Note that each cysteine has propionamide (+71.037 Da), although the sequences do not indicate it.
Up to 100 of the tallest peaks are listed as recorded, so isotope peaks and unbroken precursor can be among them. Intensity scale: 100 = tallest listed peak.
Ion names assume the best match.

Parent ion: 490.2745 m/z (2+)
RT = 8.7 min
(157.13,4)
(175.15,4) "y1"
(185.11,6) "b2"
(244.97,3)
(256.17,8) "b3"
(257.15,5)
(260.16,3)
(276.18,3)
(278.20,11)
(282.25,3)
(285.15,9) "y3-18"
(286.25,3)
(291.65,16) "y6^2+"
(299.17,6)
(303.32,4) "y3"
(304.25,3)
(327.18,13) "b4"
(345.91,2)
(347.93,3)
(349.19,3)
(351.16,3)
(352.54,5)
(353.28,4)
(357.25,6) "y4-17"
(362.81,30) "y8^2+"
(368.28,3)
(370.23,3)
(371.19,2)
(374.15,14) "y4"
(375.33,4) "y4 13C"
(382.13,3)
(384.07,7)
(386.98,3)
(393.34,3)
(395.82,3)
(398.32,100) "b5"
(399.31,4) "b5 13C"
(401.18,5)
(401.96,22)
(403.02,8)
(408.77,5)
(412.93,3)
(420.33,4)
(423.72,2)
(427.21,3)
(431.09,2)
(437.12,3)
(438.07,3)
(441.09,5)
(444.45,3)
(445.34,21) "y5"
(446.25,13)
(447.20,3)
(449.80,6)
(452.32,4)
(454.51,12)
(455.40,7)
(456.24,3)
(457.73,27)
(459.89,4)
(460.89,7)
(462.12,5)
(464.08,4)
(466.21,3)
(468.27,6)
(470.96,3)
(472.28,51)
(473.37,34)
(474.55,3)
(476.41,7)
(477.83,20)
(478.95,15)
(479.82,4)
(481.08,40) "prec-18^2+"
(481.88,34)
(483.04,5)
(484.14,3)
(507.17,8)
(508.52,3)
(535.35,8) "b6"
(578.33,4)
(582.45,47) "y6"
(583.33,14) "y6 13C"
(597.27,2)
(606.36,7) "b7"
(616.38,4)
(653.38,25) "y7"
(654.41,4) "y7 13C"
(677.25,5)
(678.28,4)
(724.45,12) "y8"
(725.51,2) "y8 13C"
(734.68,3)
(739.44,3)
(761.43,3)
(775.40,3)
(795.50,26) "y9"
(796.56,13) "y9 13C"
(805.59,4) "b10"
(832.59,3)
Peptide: AIAAAHAAGAR
Confidence in the match: very high
Theoretical neutral mass: 978.5359 Da
Mass error: -1.5 ppm
Cleavages seen: 8 of 10
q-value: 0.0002
Observed mass: 978.534 Da

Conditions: Differential ultracentrifugation (10 000 S and 100 S), protein extraction, SDS-PAGE with 10 slices per lane, in-gel trypsin digestion, C18 ZipTip cleanup, Easy-nLC II nano-HPLC with LTQ Orbitrap Velos MS/MS. The digestion used trypsin. Spectra were recorded on LTQ Orbitrap Velos using CID fragmentation. MS2 resolution: low (0.5 m/z tolerance).